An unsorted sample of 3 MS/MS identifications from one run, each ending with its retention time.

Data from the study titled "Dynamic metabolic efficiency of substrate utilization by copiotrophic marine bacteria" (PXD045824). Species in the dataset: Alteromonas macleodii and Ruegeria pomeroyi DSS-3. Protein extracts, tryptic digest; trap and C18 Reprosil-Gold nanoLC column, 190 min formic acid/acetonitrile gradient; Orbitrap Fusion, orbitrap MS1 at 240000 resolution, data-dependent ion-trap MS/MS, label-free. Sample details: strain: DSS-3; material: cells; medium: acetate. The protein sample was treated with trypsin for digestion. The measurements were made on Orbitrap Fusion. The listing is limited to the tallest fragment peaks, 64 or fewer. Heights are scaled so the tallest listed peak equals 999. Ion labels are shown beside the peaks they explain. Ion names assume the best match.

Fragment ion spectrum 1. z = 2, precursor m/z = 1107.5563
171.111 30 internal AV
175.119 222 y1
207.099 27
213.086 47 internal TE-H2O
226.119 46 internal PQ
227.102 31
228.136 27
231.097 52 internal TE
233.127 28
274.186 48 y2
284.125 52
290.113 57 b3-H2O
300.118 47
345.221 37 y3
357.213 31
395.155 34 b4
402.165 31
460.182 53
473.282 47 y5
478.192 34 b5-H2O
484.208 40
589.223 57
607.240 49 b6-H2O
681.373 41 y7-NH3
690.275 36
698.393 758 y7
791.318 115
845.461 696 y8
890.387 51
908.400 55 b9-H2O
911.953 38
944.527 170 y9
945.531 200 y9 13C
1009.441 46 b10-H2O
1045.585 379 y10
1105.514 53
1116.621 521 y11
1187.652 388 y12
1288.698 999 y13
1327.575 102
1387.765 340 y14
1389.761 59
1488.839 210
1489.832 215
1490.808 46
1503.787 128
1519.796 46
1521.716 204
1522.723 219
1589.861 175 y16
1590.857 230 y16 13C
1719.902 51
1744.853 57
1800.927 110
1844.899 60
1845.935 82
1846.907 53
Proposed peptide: GSYSTETTVTAATVFPQGAAVR
Assignment confidence: 0.99
Alternatives: nothing close
Eluted at 91.4 min

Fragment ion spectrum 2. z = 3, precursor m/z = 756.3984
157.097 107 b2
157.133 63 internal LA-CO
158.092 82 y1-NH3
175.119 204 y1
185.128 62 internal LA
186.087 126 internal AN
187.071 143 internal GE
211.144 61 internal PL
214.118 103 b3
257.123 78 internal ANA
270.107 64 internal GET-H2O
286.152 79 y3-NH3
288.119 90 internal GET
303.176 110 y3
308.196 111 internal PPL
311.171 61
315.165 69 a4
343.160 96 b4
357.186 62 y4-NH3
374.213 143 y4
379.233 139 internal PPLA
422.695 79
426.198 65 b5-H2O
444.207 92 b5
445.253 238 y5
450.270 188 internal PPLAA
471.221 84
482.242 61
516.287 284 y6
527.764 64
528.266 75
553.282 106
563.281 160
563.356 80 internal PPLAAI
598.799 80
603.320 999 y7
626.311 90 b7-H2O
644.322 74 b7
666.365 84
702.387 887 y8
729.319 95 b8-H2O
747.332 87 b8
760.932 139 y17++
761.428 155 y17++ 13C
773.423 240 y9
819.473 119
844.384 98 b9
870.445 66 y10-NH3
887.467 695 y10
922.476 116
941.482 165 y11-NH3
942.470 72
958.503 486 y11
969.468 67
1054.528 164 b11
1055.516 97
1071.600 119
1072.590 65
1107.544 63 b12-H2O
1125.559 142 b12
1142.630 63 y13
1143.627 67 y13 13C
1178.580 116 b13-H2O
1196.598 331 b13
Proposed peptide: GVGETSICPPLAAIANAVSAAAGAR
Assignment confidence: 0.99
Alternatives: nothing close
Eluted at 146.0 min

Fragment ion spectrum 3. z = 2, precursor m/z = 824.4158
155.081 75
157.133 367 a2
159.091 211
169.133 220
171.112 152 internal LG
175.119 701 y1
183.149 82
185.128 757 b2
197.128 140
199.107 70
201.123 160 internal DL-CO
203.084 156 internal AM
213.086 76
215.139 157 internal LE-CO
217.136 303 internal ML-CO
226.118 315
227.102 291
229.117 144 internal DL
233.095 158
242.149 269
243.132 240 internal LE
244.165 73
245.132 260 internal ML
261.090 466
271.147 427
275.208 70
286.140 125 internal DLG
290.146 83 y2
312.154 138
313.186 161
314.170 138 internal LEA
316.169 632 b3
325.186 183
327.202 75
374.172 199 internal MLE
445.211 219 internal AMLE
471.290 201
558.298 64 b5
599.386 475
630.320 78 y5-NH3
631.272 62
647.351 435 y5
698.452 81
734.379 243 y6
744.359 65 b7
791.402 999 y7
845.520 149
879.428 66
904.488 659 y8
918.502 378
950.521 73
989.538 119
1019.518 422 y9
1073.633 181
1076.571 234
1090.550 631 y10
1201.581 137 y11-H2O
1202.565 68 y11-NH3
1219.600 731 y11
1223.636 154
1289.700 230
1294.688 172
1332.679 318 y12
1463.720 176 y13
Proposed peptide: IAMLEADLGSPLFDR
Assignment confidence: 0.90
Alternatives: nothing close
Eluted at 120.7 min